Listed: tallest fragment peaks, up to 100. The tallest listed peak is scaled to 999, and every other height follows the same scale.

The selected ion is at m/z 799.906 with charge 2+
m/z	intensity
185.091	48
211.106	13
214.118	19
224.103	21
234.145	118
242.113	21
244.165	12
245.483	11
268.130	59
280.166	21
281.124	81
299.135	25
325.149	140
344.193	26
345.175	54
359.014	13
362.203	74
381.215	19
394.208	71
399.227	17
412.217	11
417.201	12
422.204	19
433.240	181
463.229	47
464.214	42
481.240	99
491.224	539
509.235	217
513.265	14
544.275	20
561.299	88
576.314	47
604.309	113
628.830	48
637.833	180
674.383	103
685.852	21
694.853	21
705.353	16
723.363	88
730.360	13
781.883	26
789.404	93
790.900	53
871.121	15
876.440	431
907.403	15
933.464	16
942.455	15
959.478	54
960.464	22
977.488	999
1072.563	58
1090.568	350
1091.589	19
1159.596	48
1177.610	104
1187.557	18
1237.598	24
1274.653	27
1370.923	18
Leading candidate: [Gln->pyro-Glu]-QVGGPSLTSDLQAQSK, probability 0.99
Theoretical neutral mass: 1597.7948 Da
Protein match: Vitronectin (VTN, P04004)
Organism: Homo sapiens
Measured neutral mass: 1597.797 Da
Explained peaks:
y9: 977.488
b6-H2O: 491.224
y8: 876.440
y10: 1090.568
b6: 509.235
y4: 433.240
y12(2+): 637.833
b4: 325.149
y2: 234.145
b7-H2O: 604.309
y11: 1177.610
y6: 674.383
a6: 481.240
y7: 789.404
b8: 723.363
y5: 561.299
y3: 362.203
a5: 394.208
b3: 268.130
y10-H2O: 1072.563
y9-H2O: 959.478
y3-NH3: 345.175
parent-H2O(2+): 790.900
y12-H2O(2+): 628.830
internal PS: 185.091
y11-H2O: 1159.596
y12: 1274.653
y3-H2O: 344.193
internal GGPS: 299.135
b13: 1237.598
y9-NH3: 960.464
internal GPS: 242.113
internal GPS-H2O: 224.103
y14-H2O(2+): 685.852
y14(2+): 694.853
y5-NH3: 544.275
b5: 422.204
internal VGG: 214.118
b8-H2O: 705.353
b10-H2O: 907.403
b2: 211.106

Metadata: Organism of origin: Homo sapiens. Conditions of this sample: material: cerebrospinal fluid microvesicles. Fragmented using HCD.